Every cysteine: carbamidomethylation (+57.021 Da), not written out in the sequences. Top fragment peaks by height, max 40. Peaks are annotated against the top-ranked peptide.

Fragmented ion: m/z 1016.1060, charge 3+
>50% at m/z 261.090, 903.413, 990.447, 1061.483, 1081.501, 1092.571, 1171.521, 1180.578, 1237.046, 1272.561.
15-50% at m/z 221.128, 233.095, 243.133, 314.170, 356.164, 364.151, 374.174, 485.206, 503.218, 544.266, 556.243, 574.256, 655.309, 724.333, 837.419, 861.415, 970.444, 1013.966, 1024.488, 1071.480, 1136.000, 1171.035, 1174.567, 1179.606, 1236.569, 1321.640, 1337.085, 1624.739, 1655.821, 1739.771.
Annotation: 544.27 -> y(4)+ | 903.41 -> y(7)+ | 990.45 -> y(8)+ | 1061.48 -> y(9)+ | 1174.57 -> y(10)+ | 1321.64 -> y(11)+ | 1624.74 -> y(14)+ | 1739.77 -> y(15)+ | 970.44 -> y(17)++ | 1013.97 -> y(18)++ | 1071.48 -> y(19)++ | 1136.00 -> y(20)++ | 1171.52 -> y(21)++ | 1237.05 -> y(22)++ | 1272.56 -> y(23)++ | 1337.09 -> y(24)++ | 261.09 -> b(2)+ | 374.17 -> b(3)+ | 503.22 -> b(4)+ | 574.26 -> b(5)+ | 356.16 -> b(3)-H2O+ | 485.21 -> b(4)-H2O+ | 556.24 -> b(5)-H2O+ | 233.10 -> a(2)+ | 243.13 -> internal IE | 314.17 -> internal IEA | 364.15 -> internal TDF
Matches:
- EMIEAMAEDSSLN(deam)STDFIASPFDHMTR (98%)
Elemental formula: C128H196N32O48S3 | Precursor mass error: -2.6 ppm | Intensity explained: 70% | From protein: Allophycocyanin subunit beta-18 (apcF, P74551) | Organism: Synechocystis sp. | Measured neutral mass: 3045.296 Da | Stretches of unproven order: E1-M2, S11-L12, S14-D16, P21-D23, H24-R27

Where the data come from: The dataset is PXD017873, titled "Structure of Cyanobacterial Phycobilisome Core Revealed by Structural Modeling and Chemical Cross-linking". organism=Synechocystis sp. PCC 6803 substr. GT-S. Sample conditions: treatment: BS3 chemical cross-linking. Enzyme used for proteolysis: trypsin. The instrument used was Q Exactive HF.